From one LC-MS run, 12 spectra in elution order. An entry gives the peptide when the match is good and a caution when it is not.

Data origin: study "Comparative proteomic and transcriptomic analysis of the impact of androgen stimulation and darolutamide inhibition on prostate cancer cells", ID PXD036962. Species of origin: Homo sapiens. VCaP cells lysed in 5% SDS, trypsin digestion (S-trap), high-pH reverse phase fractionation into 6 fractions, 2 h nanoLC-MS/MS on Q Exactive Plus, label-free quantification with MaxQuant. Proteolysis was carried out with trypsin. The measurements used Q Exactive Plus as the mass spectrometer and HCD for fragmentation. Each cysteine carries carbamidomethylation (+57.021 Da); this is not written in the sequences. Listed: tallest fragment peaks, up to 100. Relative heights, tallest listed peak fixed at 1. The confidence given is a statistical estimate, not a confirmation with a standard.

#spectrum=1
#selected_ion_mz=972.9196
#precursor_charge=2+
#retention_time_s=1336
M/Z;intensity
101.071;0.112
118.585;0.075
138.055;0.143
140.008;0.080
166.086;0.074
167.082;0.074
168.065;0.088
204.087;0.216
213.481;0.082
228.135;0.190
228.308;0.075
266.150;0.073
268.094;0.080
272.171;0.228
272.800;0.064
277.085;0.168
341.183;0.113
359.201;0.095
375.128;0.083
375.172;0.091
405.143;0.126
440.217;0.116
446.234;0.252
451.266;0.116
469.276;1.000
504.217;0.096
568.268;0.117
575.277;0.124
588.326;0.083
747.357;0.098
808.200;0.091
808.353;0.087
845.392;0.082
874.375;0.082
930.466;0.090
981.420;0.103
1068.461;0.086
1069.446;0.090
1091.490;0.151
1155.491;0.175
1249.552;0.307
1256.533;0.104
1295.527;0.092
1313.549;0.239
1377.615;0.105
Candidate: GAVM[Oxidation]EQGTSSSM[Oxidation]TAESSPR, 99%
Mods: oxidation on M4 and oxidation on M12; Theoretical neutral mass: 1943.8201 Da; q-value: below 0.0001; Measured neutral mass: 1943.825 Da
Identified fragments: 101.07 a2; 228.14 b3; 272.17 y2; 359.20 y3; 375.17 b4; 405.14 internal M[Oxidation]EQ; 446.23 y4; 504.22 b5; 568.27 b6-CH4SO; 575.28 y5; 747.36 y7; 981.42 y9; 1068.46 y10; 1091.49 y11-CH4SO; 1155.49 y11; 1256.53 y12; 1313.55 y13; 1377.62 y14-CH4SO

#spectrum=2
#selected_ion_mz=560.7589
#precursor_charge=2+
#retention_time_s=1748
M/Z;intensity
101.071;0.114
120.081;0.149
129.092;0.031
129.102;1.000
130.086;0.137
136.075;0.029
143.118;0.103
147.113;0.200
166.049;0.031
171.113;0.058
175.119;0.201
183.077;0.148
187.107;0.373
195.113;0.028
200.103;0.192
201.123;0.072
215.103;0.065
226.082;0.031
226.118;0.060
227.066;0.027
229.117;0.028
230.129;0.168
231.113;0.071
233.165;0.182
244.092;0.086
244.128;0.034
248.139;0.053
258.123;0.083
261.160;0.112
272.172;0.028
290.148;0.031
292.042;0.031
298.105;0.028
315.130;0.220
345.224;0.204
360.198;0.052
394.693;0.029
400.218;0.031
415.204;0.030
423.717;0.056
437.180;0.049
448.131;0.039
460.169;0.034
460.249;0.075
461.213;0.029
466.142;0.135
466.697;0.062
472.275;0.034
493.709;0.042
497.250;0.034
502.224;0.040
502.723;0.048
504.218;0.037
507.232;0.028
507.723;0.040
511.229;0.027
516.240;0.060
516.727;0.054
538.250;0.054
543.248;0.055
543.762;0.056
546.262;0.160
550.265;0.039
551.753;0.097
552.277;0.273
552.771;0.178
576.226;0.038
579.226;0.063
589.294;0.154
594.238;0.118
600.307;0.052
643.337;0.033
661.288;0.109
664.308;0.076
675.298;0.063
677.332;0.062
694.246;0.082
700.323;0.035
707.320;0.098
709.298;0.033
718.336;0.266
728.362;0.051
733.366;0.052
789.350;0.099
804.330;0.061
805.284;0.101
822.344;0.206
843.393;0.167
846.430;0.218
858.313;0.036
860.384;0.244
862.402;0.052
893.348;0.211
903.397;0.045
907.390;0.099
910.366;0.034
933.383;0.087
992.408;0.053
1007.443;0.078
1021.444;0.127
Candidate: LGM[Oxidation]WTEDPR, 90%
Mods: oxidation on M3; Theoretical neutral mass: 1119.5019 Da; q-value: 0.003; Measured neutral mass: 1119.503 Da
Identified fragments: 143.12 a2; 171.11 b2; 175.12 y1; 272.17 y2; 466.70 y7-H2O 2+; 516.24 y4; 551.75 prec-H2O 2+; 933.38 y7-NH3
Likely also present: QFKEEDGLR, charge 2, m/z 561.28; its peaks: 345.22 y3; 460.25 y4; 589.29 y5; 718.34 y6; 846.43 y7

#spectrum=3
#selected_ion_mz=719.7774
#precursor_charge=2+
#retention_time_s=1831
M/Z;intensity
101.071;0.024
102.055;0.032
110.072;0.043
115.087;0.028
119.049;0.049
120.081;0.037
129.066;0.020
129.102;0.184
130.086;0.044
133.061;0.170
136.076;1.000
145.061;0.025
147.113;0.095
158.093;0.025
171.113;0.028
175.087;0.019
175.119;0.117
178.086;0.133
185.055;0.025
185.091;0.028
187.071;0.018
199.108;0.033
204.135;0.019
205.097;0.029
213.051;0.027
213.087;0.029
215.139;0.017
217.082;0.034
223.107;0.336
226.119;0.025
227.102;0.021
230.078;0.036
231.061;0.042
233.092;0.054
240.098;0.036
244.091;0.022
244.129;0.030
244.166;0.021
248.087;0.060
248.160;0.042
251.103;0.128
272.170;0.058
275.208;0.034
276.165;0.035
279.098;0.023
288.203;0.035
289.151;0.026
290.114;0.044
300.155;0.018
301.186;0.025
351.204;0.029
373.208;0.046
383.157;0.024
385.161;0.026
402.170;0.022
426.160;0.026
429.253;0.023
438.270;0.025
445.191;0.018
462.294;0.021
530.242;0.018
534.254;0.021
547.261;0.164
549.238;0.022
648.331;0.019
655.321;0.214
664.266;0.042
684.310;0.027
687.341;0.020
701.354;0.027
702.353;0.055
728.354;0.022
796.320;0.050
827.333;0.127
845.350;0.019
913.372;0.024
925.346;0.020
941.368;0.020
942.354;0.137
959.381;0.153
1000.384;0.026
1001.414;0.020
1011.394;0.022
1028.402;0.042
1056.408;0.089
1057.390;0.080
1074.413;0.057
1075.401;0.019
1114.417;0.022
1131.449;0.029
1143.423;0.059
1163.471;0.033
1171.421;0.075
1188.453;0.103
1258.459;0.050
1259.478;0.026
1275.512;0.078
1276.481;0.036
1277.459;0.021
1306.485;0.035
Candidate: SYNCCSGNFSSR, 90%
Mods: only the fixed ones; Theoretical neutral mass: 1437.5401 Da; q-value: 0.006; Measured neutral mass: 1437.540 Da
Identified fragments: 120.08 immonium F; 136.08 immonium Y; 158.09 y1-NH3; 175.12 y1; 223.11 a2; 233.09 b2-H2O; 251.10 b2; 1056.41 y9-H2O; 1057.39 y9-NH3; 1074.41 y9; 1171.42 y10-NH3; 1188.45 y10

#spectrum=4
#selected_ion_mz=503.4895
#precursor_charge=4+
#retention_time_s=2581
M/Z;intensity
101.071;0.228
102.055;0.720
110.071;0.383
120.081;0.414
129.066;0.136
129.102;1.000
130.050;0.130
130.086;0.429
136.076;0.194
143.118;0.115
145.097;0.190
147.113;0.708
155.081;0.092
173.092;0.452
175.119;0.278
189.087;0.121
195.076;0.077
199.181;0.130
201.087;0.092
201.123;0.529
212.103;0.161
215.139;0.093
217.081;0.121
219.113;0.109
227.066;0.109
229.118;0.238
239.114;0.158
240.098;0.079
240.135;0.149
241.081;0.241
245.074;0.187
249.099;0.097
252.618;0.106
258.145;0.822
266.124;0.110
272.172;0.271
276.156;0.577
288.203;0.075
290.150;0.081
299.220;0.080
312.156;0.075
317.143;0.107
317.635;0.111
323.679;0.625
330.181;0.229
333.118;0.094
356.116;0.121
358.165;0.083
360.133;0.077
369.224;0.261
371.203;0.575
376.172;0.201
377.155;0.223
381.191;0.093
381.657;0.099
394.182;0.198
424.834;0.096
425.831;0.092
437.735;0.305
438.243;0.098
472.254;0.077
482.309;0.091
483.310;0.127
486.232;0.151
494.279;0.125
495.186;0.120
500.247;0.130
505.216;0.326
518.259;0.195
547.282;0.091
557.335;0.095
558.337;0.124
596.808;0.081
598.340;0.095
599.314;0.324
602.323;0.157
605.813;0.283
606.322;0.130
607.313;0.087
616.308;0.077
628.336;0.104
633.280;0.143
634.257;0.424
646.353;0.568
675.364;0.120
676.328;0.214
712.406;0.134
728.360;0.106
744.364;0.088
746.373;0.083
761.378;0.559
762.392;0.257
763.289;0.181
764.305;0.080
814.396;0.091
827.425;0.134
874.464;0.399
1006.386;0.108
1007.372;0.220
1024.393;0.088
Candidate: QQHQEEEDILDVRDEK, 99%
Mods: none; Theoretical neutral mass: 2009.9290 Da; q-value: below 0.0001; Measured neutral mass: 2009.929 Da
Identified fragments: 101.07 a1; 102.06 immonium E; 110.07 immonium H; 129.10 y1-H2O; 130.09 y1-NH3; 147.11 y1; 201.12 internal DI-CO; 229.12 internal DI; 239.11 b2-H2O; 240.10 b2-NH3; 252.62 b4-H2O 2+; 258.15 y2-H2O; 266.12 internal QH; 276.16 y2; 317.14 b5-H2O 2+; 317.64 b5-NH3 2+; 323.68 y5 2+; 371.20 internal DVR; 376.17 b3-H2O; 377.16 b3-NH3; 381.19 y6 2+; 381.66 b6-H2O 2+; 394.18 b3; 437.74 y7 2+; 486.23 internal DVRD; 494.28 y8 2+; 500.25 internal VRDE; 505.22 b4-NH3; 547.28 y4; 607.31 y10-H2O 2+; 616.31 y10 2+; 628.34 y5-H2O; 633.28 b5-H2O; 634.26 b5-NH3; 646.35 y5; 761.38 y6; 874.46 y7; 1006.39 b8-H2O; 1007.37 b8-NH3; 1024.39 b8

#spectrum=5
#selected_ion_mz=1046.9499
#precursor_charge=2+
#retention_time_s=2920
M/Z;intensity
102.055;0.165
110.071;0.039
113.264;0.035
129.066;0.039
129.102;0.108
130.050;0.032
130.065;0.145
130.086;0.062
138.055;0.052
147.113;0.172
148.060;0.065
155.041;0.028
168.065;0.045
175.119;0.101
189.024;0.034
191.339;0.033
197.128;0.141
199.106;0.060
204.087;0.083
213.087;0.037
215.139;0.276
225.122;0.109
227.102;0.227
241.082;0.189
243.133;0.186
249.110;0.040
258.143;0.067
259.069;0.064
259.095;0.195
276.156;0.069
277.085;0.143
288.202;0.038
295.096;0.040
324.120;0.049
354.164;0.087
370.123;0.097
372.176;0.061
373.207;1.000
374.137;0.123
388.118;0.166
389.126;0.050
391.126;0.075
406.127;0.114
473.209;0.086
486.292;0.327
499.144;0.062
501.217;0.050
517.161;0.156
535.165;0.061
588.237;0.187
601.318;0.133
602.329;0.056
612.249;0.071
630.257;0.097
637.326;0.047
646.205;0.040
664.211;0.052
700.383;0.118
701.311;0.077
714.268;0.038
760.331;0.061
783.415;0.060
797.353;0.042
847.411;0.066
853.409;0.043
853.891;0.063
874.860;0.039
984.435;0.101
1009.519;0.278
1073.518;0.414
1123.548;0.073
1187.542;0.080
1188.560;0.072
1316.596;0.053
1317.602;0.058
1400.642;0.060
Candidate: EIEEEM[Oxidation]ENPEM[Oxidation]VDLPEK, 99%
Mods: oxidation on M6 and oxidation on M11; Theoretical neutral mass: 2091.8864 Da; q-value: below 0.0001; Measured neutral mass: 2091.885 Da
Identified fragments: 102.06 a1; 129.10 y1-H2O; 130.09 y1-NH3; 147.11 y1; 199.11 internal PE-CO; 215.14 a2; 225.12 b2-H2O; 227.10 internal PE; 243.13 b2; 258.14 y2-H2O; 276.16 y2; 277.09 internal EM[Oxidation]; 354.16 b3-H2O; 372.18 b3; 373.21 y3; 374.14 internal PEM[Oxidation]; 388.12 internal EEM[Oxidation]-H2O; 391.13 internal M[Oxidation]EN; 406.13 internal EEM[Oxidation]; 473.21 internal PEM[Oxidation]V; 486.29 y4; 501.22 b4; 601.32 y5; 612.25 b5-H2O; 630.26 b5; 700.38 y6; 701.31 internal PEM[Oxidation]VDL; 847.41 y7; 1009.52 y9-CH4SO; 1073.52 y9; 1187.54 y10; 1316.60 y11; 1317.60 y11 isotope

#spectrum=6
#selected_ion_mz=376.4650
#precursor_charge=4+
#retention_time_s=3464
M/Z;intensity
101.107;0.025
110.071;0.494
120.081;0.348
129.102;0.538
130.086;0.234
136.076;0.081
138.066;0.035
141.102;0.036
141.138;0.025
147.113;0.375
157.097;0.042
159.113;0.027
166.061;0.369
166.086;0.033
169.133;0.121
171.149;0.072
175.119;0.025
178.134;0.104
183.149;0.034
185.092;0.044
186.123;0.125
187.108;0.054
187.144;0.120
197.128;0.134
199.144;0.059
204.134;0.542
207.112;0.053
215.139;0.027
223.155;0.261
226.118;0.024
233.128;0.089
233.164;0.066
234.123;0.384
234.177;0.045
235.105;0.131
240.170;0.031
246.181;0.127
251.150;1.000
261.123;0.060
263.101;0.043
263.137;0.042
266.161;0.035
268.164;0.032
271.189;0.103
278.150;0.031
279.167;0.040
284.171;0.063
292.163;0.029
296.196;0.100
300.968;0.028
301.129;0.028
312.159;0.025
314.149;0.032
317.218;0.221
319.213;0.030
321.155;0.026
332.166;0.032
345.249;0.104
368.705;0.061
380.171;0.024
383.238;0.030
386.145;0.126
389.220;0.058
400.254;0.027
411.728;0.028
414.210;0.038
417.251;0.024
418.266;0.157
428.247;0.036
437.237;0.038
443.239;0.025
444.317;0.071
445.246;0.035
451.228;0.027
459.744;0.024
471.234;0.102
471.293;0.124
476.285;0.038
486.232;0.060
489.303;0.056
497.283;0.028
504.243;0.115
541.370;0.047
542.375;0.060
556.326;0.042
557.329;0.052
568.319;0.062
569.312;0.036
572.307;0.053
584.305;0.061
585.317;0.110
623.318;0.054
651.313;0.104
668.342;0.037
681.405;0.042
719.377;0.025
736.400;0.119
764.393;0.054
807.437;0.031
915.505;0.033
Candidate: LHPYKDFIATLGK, 99%
Mods: none; Theoretical neutral mass: 1501.8293 Da; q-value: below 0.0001; Measured neutral mass: 1501.831 Da
Identified fragments: 101.11 immonium K; 110.07 immonium H; 120.08 immonium F; 129.10 y1-H2O; 130.09 y1-NH3; 136.08 immonium Y; 147.11 y1; 159.11 y3 2+; 186.12 y2-H2O; 187.11 y2-NH3; 187.14 internal TL-CO; 197.13 internal TL-H2O; 204.13 y2; 215.14 internal TL; 223.16 a2; 233.13 internal PY-CO; 251.15 b2; 261.12 internal PY; 263.10 internal DF; 292.16 internal YK; 317.22 y3; 389.22 internal PYK; 400.25 y4-H2O; 418.27 y4; 451.23 b7 2+; 471.29 y5-H2O; 489.30 y5; 504.24 internal PYKD; 569.31 y10-H2O 2+; 651.31 internal PYKDF; 764.39 internal PYKDFI
Likely also present: LHYGLPVVVK, charge 3, m/z 375.57; its peaks: 246.18 y2; 345.25 y3; 414.21 b3; 444.32 y4; 471.23 b4; 541.37 y5

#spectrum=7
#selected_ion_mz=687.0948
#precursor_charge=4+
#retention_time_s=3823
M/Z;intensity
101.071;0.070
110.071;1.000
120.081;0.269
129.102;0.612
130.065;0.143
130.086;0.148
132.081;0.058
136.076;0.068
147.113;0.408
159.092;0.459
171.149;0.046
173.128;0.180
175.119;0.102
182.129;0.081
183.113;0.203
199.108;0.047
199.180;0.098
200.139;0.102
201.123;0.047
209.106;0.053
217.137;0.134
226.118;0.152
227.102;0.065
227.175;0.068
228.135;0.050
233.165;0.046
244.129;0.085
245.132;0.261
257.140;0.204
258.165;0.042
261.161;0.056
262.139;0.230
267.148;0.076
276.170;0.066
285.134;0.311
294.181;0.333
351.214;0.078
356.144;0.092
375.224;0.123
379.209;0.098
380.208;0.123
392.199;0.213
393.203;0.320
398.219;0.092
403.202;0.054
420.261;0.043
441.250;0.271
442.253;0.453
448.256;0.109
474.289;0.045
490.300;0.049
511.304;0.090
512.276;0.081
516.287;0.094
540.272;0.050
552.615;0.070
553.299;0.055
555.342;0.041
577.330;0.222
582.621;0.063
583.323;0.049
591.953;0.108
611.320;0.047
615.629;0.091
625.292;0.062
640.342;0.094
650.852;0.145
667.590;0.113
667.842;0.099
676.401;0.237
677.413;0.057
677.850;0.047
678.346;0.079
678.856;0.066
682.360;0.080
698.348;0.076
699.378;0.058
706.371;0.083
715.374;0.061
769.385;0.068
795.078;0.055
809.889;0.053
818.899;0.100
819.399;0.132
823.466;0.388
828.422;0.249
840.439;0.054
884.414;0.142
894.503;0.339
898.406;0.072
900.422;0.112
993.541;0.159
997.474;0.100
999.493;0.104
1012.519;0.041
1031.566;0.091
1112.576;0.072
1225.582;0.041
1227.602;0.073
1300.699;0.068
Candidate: no confident match
Measured neutral mass: 2744.350 Da

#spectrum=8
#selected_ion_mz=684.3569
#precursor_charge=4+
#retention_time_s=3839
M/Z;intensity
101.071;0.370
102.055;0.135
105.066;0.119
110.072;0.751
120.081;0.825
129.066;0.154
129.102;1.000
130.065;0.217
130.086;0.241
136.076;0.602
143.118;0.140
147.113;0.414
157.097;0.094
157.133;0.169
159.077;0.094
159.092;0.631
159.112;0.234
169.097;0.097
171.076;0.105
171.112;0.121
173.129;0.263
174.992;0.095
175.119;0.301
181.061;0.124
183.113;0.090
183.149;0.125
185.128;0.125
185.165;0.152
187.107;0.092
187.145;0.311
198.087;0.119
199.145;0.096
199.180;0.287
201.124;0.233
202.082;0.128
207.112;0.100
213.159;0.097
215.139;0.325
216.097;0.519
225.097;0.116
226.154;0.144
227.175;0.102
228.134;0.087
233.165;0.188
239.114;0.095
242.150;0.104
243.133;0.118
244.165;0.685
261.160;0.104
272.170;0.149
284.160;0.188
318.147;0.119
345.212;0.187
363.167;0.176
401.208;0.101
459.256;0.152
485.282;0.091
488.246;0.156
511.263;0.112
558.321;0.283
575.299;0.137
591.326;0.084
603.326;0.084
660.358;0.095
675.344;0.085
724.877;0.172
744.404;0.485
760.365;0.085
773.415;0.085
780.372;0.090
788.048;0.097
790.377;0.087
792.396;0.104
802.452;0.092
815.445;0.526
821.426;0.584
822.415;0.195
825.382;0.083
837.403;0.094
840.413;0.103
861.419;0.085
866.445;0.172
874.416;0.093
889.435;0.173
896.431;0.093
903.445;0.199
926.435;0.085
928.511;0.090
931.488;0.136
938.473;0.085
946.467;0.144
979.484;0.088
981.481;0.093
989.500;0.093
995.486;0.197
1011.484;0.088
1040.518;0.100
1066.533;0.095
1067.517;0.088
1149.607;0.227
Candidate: none found
Measured neutral mass: 2733.398 Da

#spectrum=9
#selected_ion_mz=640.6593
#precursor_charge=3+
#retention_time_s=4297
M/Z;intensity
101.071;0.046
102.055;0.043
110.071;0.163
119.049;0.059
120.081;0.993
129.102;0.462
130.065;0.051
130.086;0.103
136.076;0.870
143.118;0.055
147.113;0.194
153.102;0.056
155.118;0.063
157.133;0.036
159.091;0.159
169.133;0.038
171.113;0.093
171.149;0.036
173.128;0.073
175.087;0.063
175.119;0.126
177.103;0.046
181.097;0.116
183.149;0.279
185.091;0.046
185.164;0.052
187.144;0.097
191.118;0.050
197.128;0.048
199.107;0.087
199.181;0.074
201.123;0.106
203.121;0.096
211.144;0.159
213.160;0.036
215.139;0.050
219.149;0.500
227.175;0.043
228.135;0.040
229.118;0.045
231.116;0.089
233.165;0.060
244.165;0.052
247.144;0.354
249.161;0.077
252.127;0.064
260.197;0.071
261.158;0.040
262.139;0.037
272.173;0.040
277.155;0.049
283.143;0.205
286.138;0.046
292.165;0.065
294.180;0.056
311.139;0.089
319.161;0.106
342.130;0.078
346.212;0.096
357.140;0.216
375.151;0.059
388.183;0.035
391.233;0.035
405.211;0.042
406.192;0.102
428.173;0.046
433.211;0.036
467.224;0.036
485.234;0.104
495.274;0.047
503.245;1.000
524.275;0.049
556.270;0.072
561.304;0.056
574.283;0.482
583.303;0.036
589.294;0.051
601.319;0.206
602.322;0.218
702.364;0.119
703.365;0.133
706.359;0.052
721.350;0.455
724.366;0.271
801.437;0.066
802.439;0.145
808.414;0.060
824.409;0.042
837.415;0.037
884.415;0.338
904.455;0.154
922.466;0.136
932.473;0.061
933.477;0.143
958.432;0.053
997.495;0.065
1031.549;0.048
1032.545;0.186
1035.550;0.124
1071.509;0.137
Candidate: no peptide assigned
Measured neutral mass: 1918.956 Da

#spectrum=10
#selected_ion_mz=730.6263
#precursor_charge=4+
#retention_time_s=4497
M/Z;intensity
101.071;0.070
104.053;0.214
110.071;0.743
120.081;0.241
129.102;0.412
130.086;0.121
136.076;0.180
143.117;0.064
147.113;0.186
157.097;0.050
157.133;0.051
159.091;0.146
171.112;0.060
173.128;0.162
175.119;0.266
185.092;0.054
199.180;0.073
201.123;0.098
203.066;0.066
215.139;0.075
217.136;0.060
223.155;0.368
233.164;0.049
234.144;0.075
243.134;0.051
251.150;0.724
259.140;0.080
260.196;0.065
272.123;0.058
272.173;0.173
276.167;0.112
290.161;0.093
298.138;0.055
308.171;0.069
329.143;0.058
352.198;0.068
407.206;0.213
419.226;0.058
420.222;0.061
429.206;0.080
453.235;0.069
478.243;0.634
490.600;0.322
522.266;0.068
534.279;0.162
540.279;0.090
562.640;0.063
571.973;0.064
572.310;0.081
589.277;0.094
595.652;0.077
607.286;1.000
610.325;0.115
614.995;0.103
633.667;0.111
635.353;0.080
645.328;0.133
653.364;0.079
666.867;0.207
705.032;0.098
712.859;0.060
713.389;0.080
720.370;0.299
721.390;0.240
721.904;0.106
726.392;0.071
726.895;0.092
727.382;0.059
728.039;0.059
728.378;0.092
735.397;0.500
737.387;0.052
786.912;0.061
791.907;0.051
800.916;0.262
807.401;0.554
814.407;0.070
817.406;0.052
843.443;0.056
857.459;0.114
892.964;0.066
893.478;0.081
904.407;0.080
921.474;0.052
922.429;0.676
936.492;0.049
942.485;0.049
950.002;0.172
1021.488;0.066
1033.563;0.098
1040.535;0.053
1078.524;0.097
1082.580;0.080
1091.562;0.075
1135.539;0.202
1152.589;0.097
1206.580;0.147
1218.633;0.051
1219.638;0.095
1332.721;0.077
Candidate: HLTTSITTLNHLHMLAGGVDSLEAMTR, 99%
Mods: none; Theoretical neutral mass: 2918.4742 Da; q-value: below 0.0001; Measured neutral mass: 2918.476 Da
Identified fragments: 104.05 immonium M; 110.07 immonium H; 129.10 internal GV-CO; 157.10 internal GV; 173.13 internal SI-CO; 175.12 y1; 201.12 internal SI; 203.07 internal DS; 215.14 internal LT; 223.16 a2; 243.13 internal LE; 251.15 b2; 259.14 y2-NH3; 272.12 internal GVD; 276.17 y2; 329.14 internal GGVD; 352.20 b3; 407.21 y3; 419.23 b8-H2O 2+; 478.24 y4; 490.60 b13 3+; 522.27 b5-H2O; 534.28 b14 3+; 540.28 b5; 571.97 b15 3+; 572.31 b15 3+ isotope; 589.28 y5-H2O; 595.65 b16 3+; 607.29 y5; 610.33 b11 2+; 633.67 b18 3+; 635.35 b6-H2O; 653.36 b6; 666.87 b12 2+; 705.03 b20 3+; 720.37 y6; 726.39 b13-H2O 2+; 726.90 b13-H2O 2+ isotope; 735.40 b13 2+; 791.91 b14-H2O 2+; 800.92 b14 2+; 807.40 y7; 857.46 b15 2+; 922.43 y8; 950.00 b18 2+; 1021.49 y9; 1078.52 y10; 1082.58 b10; 1091.56 b21-H2O 2+; 1135.54 y11; 1206.58 y12; 1219.64 b11; 1332.72 b12

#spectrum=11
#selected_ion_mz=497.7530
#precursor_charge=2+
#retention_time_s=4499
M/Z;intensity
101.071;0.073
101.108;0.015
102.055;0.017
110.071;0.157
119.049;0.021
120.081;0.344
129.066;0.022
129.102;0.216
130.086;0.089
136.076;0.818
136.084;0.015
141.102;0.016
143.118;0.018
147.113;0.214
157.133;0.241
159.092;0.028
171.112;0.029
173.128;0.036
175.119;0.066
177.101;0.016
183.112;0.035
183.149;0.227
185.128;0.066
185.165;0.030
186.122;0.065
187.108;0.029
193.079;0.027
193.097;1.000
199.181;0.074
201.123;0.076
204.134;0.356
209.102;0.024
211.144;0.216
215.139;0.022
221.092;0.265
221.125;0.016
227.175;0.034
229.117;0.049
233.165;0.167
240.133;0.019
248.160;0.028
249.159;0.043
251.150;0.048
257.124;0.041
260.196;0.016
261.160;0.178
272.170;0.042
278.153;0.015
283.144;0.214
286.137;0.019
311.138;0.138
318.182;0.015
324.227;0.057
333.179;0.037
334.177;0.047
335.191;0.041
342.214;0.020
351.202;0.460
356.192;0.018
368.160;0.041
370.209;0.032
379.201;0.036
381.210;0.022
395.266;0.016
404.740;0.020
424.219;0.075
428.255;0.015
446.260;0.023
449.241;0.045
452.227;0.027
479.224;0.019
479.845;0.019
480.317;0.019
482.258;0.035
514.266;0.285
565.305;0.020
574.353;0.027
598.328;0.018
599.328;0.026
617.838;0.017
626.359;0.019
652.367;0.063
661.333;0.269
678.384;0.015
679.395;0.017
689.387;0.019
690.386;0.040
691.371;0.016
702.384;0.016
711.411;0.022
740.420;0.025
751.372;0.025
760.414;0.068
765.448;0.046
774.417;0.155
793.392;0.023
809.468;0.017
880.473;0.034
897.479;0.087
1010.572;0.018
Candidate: GYLFYFGK, 90%
Mods: none; Theoretical neutral mass: 993.4960 Da; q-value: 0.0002; Measured neutral mass: 993.491 Da
Identified fragments: 101.11 immonium K; 120.08 immonium F; 129.10 y1-H2O; 130.09 y1-NH3; 136.08 immonium Y; 147.11 y1; 186.12 y2-H2O; 187.11 y2-NH3; 193.10 a2; 204.13 y2; 221.09 b2; 233.17 internal LF-CO; 261.16 internal LF; 283.14 internal FY-CO; 311.14 internal FY; 334.18 b3; 351.20 y3; 368.16 internal YFG; 379.20 y6-NH3 2+; 514.27 y4; 661.33 y5; 774.42 y6
Likely also present: LDLGLFSTK, charge 2, m/z 497.29; its peaks: 229.12 b2; 248.16 y2; 335.19 y3; 482.26 y4; 652.37 y6; 765.45 y7; 880.47 y8

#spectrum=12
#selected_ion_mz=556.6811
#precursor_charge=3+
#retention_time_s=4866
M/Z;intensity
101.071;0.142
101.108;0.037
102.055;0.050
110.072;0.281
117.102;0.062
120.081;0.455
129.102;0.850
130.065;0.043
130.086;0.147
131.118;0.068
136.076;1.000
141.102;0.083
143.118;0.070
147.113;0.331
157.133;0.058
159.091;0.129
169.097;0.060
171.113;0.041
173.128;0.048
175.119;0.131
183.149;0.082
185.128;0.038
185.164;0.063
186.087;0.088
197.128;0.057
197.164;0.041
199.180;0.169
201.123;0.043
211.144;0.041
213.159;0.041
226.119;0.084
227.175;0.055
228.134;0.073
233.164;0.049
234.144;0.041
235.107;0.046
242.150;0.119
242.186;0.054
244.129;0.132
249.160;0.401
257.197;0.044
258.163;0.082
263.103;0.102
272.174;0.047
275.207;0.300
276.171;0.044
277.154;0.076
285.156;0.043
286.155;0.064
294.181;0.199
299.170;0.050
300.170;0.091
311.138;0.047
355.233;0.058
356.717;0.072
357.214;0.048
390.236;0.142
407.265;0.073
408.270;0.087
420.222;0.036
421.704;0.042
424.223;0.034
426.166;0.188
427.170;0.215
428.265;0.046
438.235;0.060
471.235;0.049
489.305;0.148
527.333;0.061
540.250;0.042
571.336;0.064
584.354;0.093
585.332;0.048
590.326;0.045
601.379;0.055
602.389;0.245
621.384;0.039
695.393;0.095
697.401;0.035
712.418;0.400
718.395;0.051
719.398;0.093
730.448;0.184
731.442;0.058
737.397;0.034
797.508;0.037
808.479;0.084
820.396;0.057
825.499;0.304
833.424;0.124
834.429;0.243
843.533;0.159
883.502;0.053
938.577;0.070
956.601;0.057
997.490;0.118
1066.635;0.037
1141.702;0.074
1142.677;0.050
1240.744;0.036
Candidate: KLWVGQLLQLVDKK, 99%
Mods: none; Theoretical neutral mass: 1667.0134 Da; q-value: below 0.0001; Measured neutral mass: 1667.021 Da
Identified fragments: 101.07 immonium Q; 101.11 a1; 129.10 y1-H2O; 130.09 y1-NH3; 147.11 y1; 159.09 immonium W; 242.19 b2; 257.20 y2-H2O; 275.21 y2; 285.16 internal VGQ; 299.17 internal GQL; 355.23 internal QLL; 356.72 b6 2+; 357.21 y6-NH3 2+; 390.24 y3; 428.27 b3; 471.24 internal WVGQ; 489.31 y4; 527.33 b4; 584.35 b5; 602.39 y5; 695.39 b6-NH3; 697.40 b12 2+; 712.42 b6; 730.45 y6; 797.51 a7; 808.48 b7-NH3; 825.50 b7; 843.53 y7; 938.58 b8; 956.60 y8; 1066.64 b9; 1141.70 y10; 1240.74 y11